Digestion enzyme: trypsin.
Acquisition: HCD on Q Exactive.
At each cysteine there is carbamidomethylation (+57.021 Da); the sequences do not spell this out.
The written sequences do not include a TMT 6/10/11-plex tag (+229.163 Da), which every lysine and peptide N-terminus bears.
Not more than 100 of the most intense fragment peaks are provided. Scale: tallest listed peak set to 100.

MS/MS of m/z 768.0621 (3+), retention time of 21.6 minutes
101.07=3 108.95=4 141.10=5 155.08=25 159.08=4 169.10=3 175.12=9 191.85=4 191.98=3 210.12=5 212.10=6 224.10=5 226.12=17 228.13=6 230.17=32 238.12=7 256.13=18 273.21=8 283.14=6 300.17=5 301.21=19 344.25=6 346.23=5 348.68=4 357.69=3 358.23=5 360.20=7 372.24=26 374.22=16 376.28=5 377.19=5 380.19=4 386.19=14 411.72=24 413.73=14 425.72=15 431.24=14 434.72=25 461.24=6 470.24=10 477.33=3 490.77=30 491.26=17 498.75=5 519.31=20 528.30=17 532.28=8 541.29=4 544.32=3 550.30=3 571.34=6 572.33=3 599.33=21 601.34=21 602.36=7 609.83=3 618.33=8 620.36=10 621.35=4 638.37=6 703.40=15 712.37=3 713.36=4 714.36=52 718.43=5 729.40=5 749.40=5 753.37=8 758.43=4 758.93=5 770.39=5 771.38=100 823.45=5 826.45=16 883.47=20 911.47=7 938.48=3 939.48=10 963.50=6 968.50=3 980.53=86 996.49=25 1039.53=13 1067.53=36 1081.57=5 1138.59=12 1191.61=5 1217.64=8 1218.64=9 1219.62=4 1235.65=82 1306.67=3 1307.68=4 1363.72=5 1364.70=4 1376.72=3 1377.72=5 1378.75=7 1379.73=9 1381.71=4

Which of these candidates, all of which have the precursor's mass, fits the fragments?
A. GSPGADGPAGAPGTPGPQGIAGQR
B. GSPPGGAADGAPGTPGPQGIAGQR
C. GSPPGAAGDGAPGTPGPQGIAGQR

A (GSPGADGPAGAPGTPGPQGIAGQR). Matched b and y fragment ions: 24 for A, 22 for B and 22 for C.

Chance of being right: 99%
Peak identities: 101.07 = imm. Q, 141.10 = int PA-CO, 155.08 = int PG, 159.08 = int GT, 169.10 = int PA, 175.12 = y(1)+, 226.12 = int PQ, 230.17 = whole tag, 238.12 = int PGT-H2O, 256.13 = int PGT, 283.14 = int GPQ, 346.23 = a(2)+, 360.20 = y(3)+, 374.22 = b(2)+, 380.19 = int PGPQ, 413.73 = y(8)++, 431.24 = y(4)+, 490.77 = y(10)++, 528.30 = b(4)+, 532.28 = y(11)-H2O++, 541.29 = y(11)++, 544.32 = y(5)+, 550.30 = int PGPQGI, 571.34 = a(5)+, 599.33 = b(5)+, 601.34 = y(6)+, 618.33 = y(13)++, 712.37 = y(7)-NH3+, 714.36 = b(6)+, 729.40 = y(7)+, 753.37 = b(7)-H2O+, 771.38 = b(7)+, 826.45 = y(8)+, 883.47 = y(9)+, 939.48 = b(9)+, 963.50 = y(10)-NH3+, 968.50 = a(10)+, 980.53 = y(10)+, 996.49 = b(10)+, 1039.53 = a(11)+, 1067.53 = b(11)+, 1081.57 = y(11)+, 1138.59 = y(12)+, 1217.64 = y(13)-H2O+, 1218.64 = y(13)-H2O+ isotope, 1235.65 = y(13)+